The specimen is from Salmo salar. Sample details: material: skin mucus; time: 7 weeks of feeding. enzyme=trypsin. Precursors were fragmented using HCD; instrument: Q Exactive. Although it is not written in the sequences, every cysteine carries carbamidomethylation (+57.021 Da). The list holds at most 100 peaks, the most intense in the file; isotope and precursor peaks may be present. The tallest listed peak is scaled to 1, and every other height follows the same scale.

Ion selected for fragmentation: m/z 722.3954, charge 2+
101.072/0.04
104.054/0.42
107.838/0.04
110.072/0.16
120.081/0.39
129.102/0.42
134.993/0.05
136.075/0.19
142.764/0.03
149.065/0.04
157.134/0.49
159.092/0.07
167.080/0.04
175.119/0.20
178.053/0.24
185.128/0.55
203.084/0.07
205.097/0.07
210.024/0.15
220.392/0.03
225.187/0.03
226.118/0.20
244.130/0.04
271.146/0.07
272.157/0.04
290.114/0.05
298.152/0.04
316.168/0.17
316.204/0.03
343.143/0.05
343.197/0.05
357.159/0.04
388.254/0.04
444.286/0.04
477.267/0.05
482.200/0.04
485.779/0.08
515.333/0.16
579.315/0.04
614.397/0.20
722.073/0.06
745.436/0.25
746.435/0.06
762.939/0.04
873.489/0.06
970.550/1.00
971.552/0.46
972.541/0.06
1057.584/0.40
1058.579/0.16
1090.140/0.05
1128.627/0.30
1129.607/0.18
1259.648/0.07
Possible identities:
1) ALMASPQMVAAVVR	99%
Modified residues: none
Chemical formula: C62H110N18O17S2
Calculated monoisotopic mass: 1442.7738 Da
Cleavages seen: 10 of 13
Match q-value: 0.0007
Species: Salmo salar
Stretches of unproven order: A1-L2, A11-V13
Explained peaks: y1 = 175.119, y4 = 444.286, y5 = 515.333, y6 = 614.397, y7 = 745.436, y8 = 873.489, y9 = 970.550, y9 2+ = 485.779, y10 = 1057.584, y11 = 1128.627, y12 = 1259.648, b2 = 185.128, b3 = 316.168, y9-NH3 2+ = 477.267, a2 = 157.134, int MA = 203.084, int PQ = 226.118, int MAS = 290.114, int PQM = 357.159, imm(Q) = 101.072, imm(M) = 104.054, y7 M+1 = 746.435, y9 M+1 = 971.552, y10 M+1 = 1058.579